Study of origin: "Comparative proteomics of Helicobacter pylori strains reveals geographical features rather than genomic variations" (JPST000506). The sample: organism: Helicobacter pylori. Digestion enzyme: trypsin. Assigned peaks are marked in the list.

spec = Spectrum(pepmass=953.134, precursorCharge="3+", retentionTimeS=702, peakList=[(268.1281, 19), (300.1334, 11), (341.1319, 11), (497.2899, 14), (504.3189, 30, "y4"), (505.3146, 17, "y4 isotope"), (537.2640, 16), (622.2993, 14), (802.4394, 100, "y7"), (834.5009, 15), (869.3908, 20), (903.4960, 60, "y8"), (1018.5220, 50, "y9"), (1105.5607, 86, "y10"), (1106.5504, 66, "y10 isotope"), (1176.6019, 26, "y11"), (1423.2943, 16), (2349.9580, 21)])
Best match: GSLSNLNNTYNSITTTASN[+0.9840]TPNSPFLK (60%)
Neutral mass: 2856.380 Da